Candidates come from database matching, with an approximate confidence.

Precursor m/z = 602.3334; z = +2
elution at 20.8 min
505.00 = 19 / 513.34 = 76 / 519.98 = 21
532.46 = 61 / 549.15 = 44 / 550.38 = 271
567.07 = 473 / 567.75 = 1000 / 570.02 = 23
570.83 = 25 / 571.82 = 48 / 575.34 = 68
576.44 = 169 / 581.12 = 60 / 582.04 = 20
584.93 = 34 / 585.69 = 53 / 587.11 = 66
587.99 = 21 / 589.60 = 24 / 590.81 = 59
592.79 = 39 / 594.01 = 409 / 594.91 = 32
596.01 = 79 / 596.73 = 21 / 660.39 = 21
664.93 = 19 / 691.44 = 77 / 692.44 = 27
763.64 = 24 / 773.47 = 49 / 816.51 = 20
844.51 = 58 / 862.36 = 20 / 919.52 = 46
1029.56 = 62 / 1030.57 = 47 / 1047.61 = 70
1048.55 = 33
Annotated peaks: y6 = 691.44; y8 = 919.52; y9 = 1047.61; b4 = 513.34; b5 = 660.39; b6 = 773.47; b7 = 844.51; y6+i = 692.44; y9+i = 1048.55
Best match: RQVEFLAGQR (prob. 0.99)
Elemental formula: C52H86N18O15 | Calculated mass: 1202.6520 Da | Precursor mass error: +0.2 ppm | Intensity explained: 12% | Precursor neutral mass: 1202.652 Da

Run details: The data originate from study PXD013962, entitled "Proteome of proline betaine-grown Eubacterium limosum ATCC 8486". Sample from Eubacterium limosum. Experimental condition: strain: ATCC 8486; material: cells; medium: defined medium with 50 mM proline betaine; treatment: growth substrate proline betaine. The proteins were cleaved with trypsin. The measurements were made on Orbitrap Fusion. Expect fragment mass errors of up to 0.5 m/z.